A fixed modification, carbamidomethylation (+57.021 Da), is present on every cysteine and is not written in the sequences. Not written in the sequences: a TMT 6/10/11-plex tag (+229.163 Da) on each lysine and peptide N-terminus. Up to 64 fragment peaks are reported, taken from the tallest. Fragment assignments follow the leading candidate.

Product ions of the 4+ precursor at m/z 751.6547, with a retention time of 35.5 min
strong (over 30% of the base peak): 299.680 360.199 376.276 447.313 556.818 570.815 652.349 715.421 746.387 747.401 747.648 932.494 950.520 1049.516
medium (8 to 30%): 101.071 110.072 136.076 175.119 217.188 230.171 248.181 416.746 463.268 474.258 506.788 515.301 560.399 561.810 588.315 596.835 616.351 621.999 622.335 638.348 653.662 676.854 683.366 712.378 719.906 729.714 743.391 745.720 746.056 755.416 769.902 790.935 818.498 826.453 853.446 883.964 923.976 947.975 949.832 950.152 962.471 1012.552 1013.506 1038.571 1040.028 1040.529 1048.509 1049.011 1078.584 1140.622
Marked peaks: no ion series assigned
Likeliest peptide: unknown

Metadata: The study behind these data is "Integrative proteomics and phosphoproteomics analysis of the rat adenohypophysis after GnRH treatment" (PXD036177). Sample origin: Rattus norvegicus. Sample conditions: material: adenohypophysis; multiplexed conditions: negative control and GnRH (gonadorelin) treated. Digestion was done with trypsin. The instrument in this experiment was Q Exactive HF; ions were fragmented by HCD.